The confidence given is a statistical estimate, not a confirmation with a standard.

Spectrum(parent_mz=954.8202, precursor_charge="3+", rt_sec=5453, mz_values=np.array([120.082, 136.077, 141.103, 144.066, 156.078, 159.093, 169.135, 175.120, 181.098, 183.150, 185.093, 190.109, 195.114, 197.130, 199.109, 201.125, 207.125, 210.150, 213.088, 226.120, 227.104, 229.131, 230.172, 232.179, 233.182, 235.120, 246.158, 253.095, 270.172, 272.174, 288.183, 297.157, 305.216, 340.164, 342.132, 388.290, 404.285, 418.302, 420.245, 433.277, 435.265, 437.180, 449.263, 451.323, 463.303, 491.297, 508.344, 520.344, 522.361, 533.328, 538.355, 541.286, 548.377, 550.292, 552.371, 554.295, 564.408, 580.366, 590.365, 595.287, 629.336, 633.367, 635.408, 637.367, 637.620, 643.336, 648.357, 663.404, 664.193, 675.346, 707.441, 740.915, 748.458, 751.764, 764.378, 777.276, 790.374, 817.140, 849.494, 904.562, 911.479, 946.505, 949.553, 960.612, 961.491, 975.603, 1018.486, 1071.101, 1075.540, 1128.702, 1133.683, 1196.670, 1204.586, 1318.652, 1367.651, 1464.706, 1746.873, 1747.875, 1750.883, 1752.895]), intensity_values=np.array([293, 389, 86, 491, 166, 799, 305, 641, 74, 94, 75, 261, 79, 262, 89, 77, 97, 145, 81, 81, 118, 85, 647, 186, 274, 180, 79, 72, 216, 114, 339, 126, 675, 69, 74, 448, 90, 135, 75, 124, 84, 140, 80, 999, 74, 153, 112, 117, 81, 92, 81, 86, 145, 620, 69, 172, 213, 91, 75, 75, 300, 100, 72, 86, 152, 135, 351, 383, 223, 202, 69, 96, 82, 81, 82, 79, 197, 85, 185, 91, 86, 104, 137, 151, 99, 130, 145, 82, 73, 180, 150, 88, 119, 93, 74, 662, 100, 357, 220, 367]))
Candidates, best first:
1. [Acetyl]-TSK[TMTpro]PHSDWIPYSVLDDEGSNLR	99%
Mods: acetylation on the N-terminus and a TMTpro tag on K3
Chemical formula: C120[13C]7H193N31[15N]2O42
Theoretical neutral mass: 2861.4156 Da
Precursor mass error: +8.1 ppm
Matched intensity: 32%
Bond coverage: 12 of 21
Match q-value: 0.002
Source protein: Tubby protein (Tub, P50586)
Location: 2-23
Stretches of unproven order: S2-K3, P4-H5, S6-D7, S12-V13, L14-D15, E17-L21
Ions assigned: Imm-W (159.09); cleaved tag (305.22); y(13) (1464.71); y(1) (175.12); b(7)(2+) (550.29); b(1) (144.07); Imm-Y (136.08); b(3) (663.40); y(6) (675.35); y(7) (790.37); y(9) (1018.49); internal PHSD (437.18); b(8)(2+) (643.34); y(11) (1204.59); b(7)-18(2+) (541.29); b(2)-18 (213.09); b(5)(2+) (449.26); y(12) (1367.65); a(3) (635.41)

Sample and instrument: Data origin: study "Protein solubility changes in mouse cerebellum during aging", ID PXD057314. The sample under study is from Mus musculus. Conditions of this sample: run type: fraction series; material: cerebellum; fraction: 64. Protease used: trypsin. The peptide ions were fragmented by HCD; the mass spectrometer was Orbitrap Exploris 480.